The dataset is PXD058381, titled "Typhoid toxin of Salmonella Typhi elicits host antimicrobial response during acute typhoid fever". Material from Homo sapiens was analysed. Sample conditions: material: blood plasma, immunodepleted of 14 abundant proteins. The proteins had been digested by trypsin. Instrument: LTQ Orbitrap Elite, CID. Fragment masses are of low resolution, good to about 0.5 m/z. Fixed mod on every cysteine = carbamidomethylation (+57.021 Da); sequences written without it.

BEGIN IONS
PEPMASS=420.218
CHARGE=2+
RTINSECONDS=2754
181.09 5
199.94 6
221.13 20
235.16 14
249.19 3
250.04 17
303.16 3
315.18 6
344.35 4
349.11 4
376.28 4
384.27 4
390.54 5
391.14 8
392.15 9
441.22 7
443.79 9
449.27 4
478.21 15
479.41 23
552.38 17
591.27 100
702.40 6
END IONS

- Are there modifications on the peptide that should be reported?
  No, there is none to report.

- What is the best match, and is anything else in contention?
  {"FTLSSER": "95%"}

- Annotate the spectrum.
  221.13 is a2, 249.19 is b2, 391.14 is y3, 449.27 is b4, 478.21 is y4, 591.27 is y5

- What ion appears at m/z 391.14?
  The m/z 391.14 peak is y3, meaning the last 3 residues (SER), charge 1+.